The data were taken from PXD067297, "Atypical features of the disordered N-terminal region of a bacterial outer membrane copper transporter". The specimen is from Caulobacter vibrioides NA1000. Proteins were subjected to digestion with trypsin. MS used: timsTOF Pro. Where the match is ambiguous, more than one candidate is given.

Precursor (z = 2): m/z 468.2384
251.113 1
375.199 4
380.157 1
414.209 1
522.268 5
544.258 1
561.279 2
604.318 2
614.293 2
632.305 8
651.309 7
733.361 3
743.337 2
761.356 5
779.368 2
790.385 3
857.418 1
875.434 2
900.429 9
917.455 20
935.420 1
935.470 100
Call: QREFAER
Certainty: 0.99
Other possibilities: none found
Mods: none; Chemical formula: C39H62N14O13; Intensity explained: 71%; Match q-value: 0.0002; Protein match: Transcription termination/antitermination protein NusA (nusA, A0A0H3C3M7); Neutral mass: 934.462 Da; Order not fixed by the main ion series: Q1-R2, A5-E6
Assigned peaks: 375.20 = y3; 414.21 = b3; 522.27 = y4; 561.28 = b4; 651.31 = y5; 733.36 = a6; 761.36 = b6; 790.39 = y6-NH3; 935.47 = parent